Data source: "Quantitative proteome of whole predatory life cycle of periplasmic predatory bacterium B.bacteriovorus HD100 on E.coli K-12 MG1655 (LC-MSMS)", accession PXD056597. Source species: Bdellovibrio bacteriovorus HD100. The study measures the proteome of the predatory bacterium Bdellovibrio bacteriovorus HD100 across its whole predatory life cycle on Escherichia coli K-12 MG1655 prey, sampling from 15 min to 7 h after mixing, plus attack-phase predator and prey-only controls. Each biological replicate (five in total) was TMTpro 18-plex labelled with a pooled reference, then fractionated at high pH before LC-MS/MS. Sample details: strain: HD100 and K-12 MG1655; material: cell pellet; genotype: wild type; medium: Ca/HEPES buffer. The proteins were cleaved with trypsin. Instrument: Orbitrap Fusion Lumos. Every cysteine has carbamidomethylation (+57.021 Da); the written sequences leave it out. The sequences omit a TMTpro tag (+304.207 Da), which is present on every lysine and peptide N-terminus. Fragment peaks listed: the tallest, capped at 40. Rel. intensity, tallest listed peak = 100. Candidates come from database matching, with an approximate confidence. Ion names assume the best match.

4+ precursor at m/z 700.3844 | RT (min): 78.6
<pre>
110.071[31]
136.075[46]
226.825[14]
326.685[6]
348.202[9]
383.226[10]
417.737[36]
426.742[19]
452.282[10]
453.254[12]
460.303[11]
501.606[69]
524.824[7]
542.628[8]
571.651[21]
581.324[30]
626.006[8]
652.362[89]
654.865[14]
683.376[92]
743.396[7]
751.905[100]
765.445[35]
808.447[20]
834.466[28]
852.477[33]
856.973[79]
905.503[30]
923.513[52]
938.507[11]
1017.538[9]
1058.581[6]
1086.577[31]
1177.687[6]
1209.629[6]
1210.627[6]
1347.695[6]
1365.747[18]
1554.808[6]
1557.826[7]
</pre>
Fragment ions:
460.303 → y6(2+)
524.824 → y7(2+) +E
1177.687 → y8 +E
654.865 → y9(2+) +M
1365.747 → y10 +G
683.376 → y10(2+)
751.905 → y11(2+) +H
501.606 → y11(3+)
808.447 → y12(2+) +I
856.973 → y13(2+) +P
571.651 → y13(3+)
938.507 → y14(2+) +Y
626.006 → y14(3+)
1017.538 → y16(2+) +SA
452.282 → b1 +F
581.324 → b2 +E
652.362 → b3 +A
765.445 → b4 +I
852.477 → b5 +S
923.513 → b6 +A
1086.577 → b7 +Y
743.396 → y11-NH3(2+)
834.466 → b5-H2O
905.503 → b6-H2O
1058.581 → a7
348.202 → internal-PIH
110.071 → imm(H)
136.075 → imm(Y)
Peptide: FEAISAYPIHGMEEAAGIKR
Estimated confidence: high
Theoretical neutral mass: 2797.5082 Da | Error: +0.1 ppm | Explained intensity: 87% | Cleavages seen: 14 of 19 | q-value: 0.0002 | Residues whose order the peaks leave open: A15-R20